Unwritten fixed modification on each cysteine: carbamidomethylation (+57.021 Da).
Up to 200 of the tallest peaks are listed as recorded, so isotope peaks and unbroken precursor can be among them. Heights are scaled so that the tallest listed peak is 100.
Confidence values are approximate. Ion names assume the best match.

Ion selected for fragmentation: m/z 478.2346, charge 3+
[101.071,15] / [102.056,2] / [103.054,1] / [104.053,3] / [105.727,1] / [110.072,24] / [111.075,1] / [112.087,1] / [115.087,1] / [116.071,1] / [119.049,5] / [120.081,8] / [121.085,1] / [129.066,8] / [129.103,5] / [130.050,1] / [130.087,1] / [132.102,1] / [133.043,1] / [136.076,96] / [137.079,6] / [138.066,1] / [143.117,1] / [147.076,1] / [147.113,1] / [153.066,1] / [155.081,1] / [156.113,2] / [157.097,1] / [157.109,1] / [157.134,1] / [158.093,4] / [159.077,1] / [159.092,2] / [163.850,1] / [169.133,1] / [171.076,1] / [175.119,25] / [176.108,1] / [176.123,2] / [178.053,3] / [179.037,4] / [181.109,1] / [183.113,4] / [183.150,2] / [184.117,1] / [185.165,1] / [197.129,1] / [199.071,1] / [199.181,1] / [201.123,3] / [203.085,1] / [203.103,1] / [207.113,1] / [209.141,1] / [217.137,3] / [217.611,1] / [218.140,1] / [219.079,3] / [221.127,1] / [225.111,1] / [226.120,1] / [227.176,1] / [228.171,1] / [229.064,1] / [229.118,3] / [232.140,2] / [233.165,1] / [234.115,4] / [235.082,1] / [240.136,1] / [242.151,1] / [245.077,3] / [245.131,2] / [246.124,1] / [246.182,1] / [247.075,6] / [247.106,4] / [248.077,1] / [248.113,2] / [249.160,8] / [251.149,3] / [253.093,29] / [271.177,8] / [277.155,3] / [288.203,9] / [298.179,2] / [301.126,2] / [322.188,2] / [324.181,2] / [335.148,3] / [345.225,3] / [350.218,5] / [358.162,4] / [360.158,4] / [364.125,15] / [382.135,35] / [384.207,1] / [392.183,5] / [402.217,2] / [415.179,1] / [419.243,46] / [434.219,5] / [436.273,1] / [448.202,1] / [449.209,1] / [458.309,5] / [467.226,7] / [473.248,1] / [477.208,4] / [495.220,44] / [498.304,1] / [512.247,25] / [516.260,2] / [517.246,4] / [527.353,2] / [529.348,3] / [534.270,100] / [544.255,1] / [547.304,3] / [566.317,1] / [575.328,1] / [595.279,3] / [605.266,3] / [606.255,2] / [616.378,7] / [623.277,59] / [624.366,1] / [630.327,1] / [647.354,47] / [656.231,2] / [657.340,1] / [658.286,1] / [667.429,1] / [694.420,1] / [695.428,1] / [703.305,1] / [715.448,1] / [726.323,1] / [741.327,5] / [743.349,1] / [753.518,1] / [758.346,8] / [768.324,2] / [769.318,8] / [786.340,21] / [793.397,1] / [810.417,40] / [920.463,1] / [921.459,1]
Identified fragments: 175.12 y1 +R, 288.20 y2 +I, 419.24 y3 +M, 534.27 y4 +D, 647.35 y5 +L, 324.18 y5(2+), 810.42 y6 +Y, 253.09 b2 +HD, 382.14 b3 +E, 495.22 b4 +L, 248.11 b4(2+), 623.28 b5 +Q, 786.34 b6 +Y, 157.11 y1-H2O, 158.09 y1-NH3, 271.18 y2-NH3, 402.22 y3-NH3, 516.26 y4-H2O, 517.25 y4-NH3, 630.33 y5-NH3, 793.40 y6-NH3, 920.46 y7-H2O, 235.08 b2-H2O, 364.13 b3-H2O, 605.27 b5-H2O, 606.26 b5-NH3, 768.32 b6-H2O, 769.32 b6-NH3, 467.23 a4, 595.28 a5, 758.35 a6, 201.12 LD-CO internal, 217.14 MI-CO internal, 219.08 DM-CO internal, 229.12 LD internal, 242.15 LQ internal, 245.08 DE internal, 245.13 MI internal, 247.08 DM internal, 249.16 YL-CO internal, 277.16 YL internal, 358.16 DEL internal, 360.16 LDM internal, 392.18 YLD internal, 101.07 immonium Q, 102.06 immonium E, 104.05 immonium M, 110.07 immonium H, 112.09 immonium R-NH3, 136.08 immonium Y, 111.08 immonium H M+1, 137.08 immonium Y M+1, 176.12 y1 M+1, 218.14 MI-CO internal M+1, 248.08 DM internal M+1, 921.46 y7-H2O M+1
Leading candidate: HDELQYLDMIR (almost certain, 99%)
Modifications: none
Theoretical neutral mass: 1431.6816 Da
Precursor mass error: +0.2 ppm
Matched intensity: 81%
Cleavages seen: 9 of 10
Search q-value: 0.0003
Measured neutral mass: 1431.682 Da
Order not fixed by the main ion series: H1-D2

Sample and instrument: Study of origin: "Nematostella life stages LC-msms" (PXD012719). The origin of the sample is Nematostella vectensis. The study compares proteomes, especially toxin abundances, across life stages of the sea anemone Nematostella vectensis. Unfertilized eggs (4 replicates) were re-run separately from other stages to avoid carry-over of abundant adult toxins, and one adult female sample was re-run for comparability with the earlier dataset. Proteolysis: trypsin. MS used: Q Exactive. Fragment m/z values are singly charged equivalents where a charge could be assigned, and as recorded otherwise.